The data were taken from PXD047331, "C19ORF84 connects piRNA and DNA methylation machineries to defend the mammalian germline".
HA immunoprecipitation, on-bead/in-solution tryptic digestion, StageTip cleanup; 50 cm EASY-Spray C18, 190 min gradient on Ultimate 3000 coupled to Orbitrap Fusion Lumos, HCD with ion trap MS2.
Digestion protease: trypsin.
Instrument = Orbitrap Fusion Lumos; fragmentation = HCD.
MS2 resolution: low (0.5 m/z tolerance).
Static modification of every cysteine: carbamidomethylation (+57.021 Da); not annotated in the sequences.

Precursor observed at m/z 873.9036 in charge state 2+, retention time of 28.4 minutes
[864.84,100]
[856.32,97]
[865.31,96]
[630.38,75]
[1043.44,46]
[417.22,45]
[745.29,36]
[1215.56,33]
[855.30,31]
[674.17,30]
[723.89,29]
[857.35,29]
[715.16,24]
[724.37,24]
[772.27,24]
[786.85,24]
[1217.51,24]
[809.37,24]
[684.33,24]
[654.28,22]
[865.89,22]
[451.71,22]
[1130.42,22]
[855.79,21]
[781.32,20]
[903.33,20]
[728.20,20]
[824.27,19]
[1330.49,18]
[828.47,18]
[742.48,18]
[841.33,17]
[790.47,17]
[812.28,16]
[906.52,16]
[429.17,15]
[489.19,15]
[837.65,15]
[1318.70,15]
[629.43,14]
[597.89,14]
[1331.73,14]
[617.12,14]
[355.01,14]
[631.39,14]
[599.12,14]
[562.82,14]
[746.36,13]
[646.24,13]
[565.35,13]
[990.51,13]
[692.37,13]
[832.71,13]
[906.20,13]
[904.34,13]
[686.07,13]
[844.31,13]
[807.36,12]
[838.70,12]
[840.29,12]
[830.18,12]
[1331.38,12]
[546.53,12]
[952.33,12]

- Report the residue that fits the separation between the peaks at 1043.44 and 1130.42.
  Observed difference: 86.98. Matching residue: serine (S). Residue mass: 87.03.

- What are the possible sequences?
  GKDQTSSHTSADDKNR [99%]

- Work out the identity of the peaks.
  417.22 -> y3+, 906.52 -> y8+, 1043.44 -> y9+, 1130.42 -> y10+, 1217.51 -> y11+, 1318.70 -> y12+, 723.89 -> y13++, 781.32 -> y14++, 429.17 -> b4+, 617.12 -> b6+, 841.33 -> b8+, 1215.56 -> b12+, 1330.49 -> b13+, 824.27 -> b8-NH3+, 864.84 -> precursor-H2O++, 1331.38 -> b13+ 13C

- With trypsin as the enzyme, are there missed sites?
  2, located after K2 and K14.

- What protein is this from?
  Cytokine-like nuclear factor N-PAC (Glyr1, Q922P9), residues 95 to 110.